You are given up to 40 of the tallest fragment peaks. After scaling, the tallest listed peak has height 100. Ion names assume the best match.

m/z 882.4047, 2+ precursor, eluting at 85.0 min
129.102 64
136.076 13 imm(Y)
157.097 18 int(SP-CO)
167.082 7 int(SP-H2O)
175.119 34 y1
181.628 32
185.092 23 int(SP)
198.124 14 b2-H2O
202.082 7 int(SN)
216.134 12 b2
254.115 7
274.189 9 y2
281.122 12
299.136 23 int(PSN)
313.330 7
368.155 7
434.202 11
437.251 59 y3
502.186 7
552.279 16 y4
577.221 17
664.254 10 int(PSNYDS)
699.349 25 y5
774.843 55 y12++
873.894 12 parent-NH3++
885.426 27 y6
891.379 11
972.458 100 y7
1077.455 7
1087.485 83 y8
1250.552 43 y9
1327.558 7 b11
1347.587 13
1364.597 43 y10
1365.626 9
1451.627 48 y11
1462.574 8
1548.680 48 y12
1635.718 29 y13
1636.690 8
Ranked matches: {"KSPSNYDSWFDYVR": "99%"}
Modifications: none
Molecular formula: C81H110N20O25
Theoretical neutral mass: 1762.7951 Da
Bonds covered: 13 of 13
Observed mass: 1762.795 Da
Residues the ladder does not order: none

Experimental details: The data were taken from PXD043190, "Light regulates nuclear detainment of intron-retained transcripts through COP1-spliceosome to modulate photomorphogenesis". Sample species: Arabidopsis thaliana. Immunoprecipitation of tagged DCS proteins, on-bead Lys-C/trypsin digestion, StageTip cleanup; Easy-nLC 1200 with a 35 cm C18 column, 75 min gradient; Orbitrap Eclipse DDA with HCD fragmentation and ion-trap MS2. Sample conditions: genotype: DCS3 overexpression (HA tag); treatment: immunoprecipitation bait DCS3 (HA tag). Proteolysis: trypsin. These are HCD spectra.